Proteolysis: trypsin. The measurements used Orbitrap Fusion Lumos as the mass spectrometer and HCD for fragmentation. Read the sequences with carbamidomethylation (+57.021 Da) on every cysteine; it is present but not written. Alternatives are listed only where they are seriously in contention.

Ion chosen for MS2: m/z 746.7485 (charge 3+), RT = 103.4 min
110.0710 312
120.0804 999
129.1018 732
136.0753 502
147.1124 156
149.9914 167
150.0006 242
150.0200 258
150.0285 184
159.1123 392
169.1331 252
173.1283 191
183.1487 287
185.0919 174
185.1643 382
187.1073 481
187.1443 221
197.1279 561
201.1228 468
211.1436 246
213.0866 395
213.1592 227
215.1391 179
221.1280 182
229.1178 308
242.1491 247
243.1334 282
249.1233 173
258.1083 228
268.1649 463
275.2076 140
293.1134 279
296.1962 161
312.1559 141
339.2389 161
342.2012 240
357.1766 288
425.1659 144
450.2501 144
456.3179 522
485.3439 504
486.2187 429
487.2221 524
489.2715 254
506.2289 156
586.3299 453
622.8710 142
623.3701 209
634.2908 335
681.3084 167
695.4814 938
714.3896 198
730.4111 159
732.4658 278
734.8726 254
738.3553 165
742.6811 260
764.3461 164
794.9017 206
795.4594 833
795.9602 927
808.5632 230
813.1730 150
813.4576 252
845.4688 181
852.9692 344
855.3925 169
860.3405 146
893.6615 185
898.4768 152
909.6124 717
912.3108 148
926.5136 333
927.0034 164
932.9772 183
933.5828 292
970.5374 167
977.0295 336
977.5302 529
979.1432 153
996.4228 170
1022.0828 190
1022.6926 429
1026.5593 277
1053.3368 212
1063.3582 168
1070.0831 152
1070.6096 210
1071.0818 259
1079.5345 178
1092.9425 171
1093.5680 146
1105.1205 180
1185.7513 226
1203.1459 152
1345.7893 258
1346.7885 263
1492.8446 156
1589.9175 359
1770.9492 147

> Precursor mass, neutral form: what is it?
It comes to 2237.224 Da, via (m/z − 1.00728) × 3.

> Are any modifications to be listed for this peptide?
None.

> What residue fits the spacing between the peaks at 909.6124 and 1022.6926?
Spacing 113.0802 -> leucine or isoleucine (L/I), residue mass 113.0841.

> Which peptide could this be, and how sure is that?
VSVTFDPFCYLTLPLPLKK (0.99)

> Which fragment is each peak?
| m/z | ion |
|---|---|
| 147.1124 | y1 |
| 275.2076 | y2 |
| 485.3439 | y4 |
| 695.4814 | y6 |
| 808.5632 | y7 |
| 909.6124 | y8 |
| 1022.6926 | y9 |
| 1185.7513 | y10 |
| 1345.7893 | y11 |
| 1492.8446 | y12 |
| 1589.9175 | y13 |
| 795.4594 | y13^2 |
| 852.9692 | y14^2 |
| 926.5136 | y15^2 |
| 977.0295 | y16^2 |
| 1026.5593 | y17^2 |
| 1070.0831 | y18^2 |
| 187.1073 | b2 |
| 129.1018 | y1-H2O |
| 268.1649 | b3-H2O |
| 159.1123 | a2 |
| 339.2389 | int PLK |
| 681.3084 | int PFCYL |
| 120.0804 | immonium F |
| 136.0753 | immonium Y |
| 795.9602 | y13^2 M+1 |
| 977.5302 | y16^2 M+1 |
| 1346.7885 | y11 M+1 |

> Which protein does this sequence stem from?
Ubiquitin carboxyl-terminal hydrolase 4 (USP4, Q13107), residues 467 to 485.

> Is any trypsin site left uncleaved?
1 found, after K18.

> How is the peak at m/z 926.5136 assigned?
The annotation at m/z 926.5136 is y15^2, which stands for the last 15 residues (FDPFCYLTLPLPLKK), charge 2+.

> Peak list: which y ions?
y1, y2, y4, y6, y7, y8, y9, y10, y11, y12, y13, y14, y15, y16, y17 and y18.